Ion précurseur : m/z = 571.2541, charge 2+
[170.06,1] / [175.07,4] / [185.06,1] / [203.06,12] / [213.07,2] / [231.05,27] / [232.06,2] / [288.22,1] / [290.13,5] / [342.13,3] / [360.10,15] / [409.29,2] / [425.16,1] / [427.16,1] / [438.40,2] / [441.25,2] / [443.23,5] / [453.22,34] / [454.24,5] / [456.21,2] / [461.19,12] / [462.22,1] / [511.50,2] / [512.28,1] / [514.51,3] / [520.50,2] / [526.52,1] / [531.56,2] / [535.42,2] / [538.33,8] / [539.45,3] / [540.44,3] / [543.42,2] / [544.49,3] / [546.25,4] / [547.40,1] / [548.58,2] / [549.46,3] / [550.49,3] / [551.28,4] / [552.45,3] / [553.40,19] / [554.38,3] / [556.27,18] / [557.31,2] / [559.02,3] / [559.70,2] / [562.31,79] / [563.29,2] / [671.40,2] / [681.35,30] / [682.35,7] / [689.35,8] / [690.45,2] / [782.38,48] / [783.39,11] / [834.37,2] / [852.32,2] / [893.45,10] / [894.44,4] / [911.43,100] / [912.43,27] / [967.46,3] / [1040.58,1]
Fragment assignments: 175.07 [y1] | 203.06 [a2] | 213.07 [b2-H2O] | 231.05 [b2] | 290.13 [y2] | 342.13 [b3-H2O] | 360.10 [b3] | 443.23 [b4-H2O] | 453.22 [y3] | 454.24 [y3 isotope] | 456.21 [y7(2+)] | 461.19 [b4] | 462.22 [b4 isotope] | 546.25 [a5] | 551.28 [y4-NH3] | 556.27 [b5-H2O] | 557.31 [b5-H2O isotope] | 562.31 [p-H2O(2+)] | 671.40 [b6-H2O] | 681.35 [y5] | 682.35 [y5 isotope] | 689.35 [b6] | 690.45 [b6 isotope] | 782.38 [y6] | 783.39 [y6 isotope] | 834.37 [b7-H2O] | 852.32 [b7] | 893.45 [y7-H2O] | 911.43 [y7] | 912.43 [y7 isotope] | 967.46 [b8]
First choice: TEETLDYDR (99%)
Modified residues: none | Chemical formula: C47H72N12O21 | Calculated monoisotopic mass: 1140.4935 Da | Bonds covered: 6 of 8 | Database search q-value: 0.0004 | Protein: Pyruvate kinase (pyk, Q180P2) | Location: 337-345 | Residues the ladder does not order: T1-E2, L5-D6

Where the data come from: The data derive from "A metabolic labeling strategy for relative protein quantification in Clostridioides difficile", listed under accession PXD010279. The analysed material came from Clostridioides difficile 630. The study establishes 15N metabolic labeling for relative protein quantification in Clostridioides difficile 630Δerm. Cytosolic proteomes of cells grown in complex medium (BHI) and two minimal media (CDMM, CDCM), harvested in late exponential and early stationary phase in biological triplicates, were spiked with a 15N-labelled heavy standard and compared with label-free quantification (NSAF, LFQ). The sample: strain: 630Δerm; material: cells; extract: cytosolic protein fraction; medium: brain heart infusion (BHI) complex medium; time: early stationary phase; internal standard: 15N-labelled cells grown on 15N-CDCM. Proteolytic enzyme: trypsin. Fragmentation by CID; spectra measured on LTQ Orbitrap Velos. Fragment masses are of low resolution, good to about 0.5 m/z.